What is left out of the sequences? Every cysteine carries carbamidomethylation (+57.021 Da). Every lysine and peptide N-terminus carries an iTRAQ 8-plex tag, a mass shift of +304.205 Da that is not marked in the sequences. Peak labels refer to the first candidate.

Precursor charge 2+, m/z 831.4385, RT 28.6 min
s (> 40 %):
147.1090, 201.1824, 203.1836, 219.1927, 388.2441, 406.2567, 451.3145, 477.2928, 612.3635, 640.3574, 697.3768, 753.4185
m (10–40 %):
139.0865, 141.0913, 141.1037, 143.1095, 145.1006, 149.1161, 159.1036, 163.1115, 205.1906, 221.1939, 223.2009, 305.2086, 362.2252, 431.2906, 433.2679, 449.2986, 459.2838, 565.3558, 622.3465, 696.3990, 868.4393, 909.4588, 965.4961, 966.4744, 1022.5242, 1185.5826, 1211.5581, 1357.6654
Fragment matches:
ion	m/z
y1 +K	451.3145
y2 +N	565.3558
y3 +M	696.3990
y4 +G	753.4185
y5 +N[+0.9840]	868.4393
y6 +P	965.4961
y7 +G	1022.5242
y8 +Y	1185.5826
b1 +T	406.2567
b2 +A	477.2928
b3 +Y	640.3574
b4 +G	697.3768
b6 +PN[+0.9840]	909.4588
b7 +G	966.4744
b9 +MN	1211.5581
b2-H2O	459.2838
b3-H2O	622.3465
a2	449.2986
a3	612.3635
intact tag	305.2086
Peptide call: TAYGPN[+0.9840]GMNK - 0.99
Mods: deamidation on N6
Molecular formula: C58[13C]14H116N18[15N]2O22S
Theoretical neutral mass: 1660.8704 Da
Bond coverage: 9 of 9
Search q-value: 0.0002
Species: Capra hircus
Precursor neutral mass: 1660.862 Da

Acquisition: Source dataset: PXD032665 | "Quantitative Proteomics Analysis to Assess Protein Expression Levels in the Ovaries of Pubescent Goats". Biological source: Capra hircus. Conditions of this sample: strain: Anhui white goat; material: ovary; itraq mix: prepubertal and pubertal ovaries. Proteolytic enzyme: trypsin. The instrument in this experiment was Q Exactive HF.